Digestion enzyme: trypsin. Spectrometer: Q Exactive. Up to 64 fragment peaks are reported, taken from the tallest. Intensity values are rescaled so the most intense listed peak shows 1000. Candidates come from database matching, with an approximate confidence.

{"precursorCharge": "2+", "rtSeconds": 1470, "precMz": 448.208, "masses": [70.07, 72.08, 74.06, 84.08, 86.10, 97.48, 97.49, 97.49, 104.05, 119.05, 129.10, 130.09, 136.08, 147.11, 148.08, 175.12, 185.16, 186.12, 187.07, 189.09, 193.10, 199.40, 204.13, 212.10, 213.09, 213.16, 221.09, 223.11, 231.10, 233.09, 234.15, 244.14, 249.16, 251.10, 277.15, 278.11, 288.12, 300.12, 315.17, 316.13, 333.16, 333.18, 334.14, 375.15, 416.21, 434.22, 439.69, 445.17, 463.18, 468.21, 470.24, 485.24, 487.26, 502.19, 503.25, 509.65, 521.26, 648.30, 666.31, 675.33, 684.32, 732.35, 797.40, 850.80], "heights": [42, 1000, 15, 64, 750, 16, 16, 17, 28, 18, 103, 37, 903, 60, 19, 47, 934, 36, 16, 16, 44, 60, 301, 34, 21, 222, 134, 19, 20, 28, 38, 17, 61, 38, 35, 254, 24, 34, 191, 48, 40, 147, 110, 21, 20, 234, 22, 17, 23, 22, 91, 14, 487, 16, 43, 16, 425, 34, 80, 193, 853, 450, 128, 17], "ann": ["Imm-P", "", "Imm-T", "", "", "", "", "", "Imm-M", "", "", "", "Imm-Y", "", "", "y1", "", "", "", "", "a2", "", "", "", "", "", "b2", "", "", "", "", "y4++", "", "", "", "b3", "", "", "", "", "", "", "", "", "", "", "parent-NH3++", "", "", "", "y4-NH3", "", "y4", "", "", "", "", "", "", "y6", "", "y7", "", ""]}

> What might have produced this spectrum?
YGGMPNTR
Reliability: high, 99%
Likely also present: VLYSTEGK (2+, m/z 448.74): y1 at 147.11 | y2 at 204.13 | b2 at 213.16 | y3 at 333.18 | y4 at 434.22 | y5 at 521.26 | y6 at 684.32 | y7 at 797.40